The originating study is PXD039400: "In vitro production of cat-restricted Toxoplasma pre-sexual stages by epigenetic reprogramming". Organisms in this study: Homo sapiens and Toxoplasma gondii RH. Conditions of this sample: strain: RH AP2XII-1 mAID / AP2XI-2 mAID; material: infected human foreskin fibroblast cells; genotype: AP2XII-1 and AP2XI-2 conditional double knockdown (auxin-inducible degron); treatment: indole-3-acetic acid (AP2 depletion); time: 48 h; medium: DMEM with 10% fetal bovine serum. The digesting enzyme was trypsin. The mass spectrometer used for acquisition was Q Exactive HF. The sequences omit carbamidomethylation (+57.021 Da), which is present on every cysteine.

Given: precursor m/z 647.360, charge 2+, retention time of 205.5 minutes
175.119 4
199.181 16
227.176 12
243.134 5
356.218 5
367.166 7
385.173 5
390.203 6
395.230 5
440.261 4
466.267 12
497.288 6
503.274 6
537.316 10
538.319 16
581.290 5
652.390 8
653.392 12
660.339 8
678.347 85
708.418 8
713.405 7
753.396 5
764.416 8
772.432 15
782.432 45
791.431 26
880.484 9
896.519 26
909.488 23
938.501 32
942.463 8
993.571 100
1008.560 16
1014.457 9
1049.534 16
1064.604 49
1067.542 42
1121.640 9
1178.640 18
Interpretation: ILEFLPDATFK (confident)
PTMs: none | Elemental formula: C63H96N12O17 | Matched intensity: 39% | Cleavages seen: 7 of 10 | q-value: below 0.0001 | Protein's organism: Toxoplasma gondii | Observed mass: 1292.705 Da | Order not shown by the fragments: T9-K11
Fragment annotation: 395.230 [y3], 466.267 [y4], 581.290 [y5], 678.347 [y6], 791.431 [y7], 938.501 [y8], 1067.542 [y9], 227.176 [b2], 356.218 [b3], 660.339 [y6-H2O], 1049.534 [y9-H2O], 199.181 [a2], 385.173 [internal PDAT], 390.203 [internal LEF]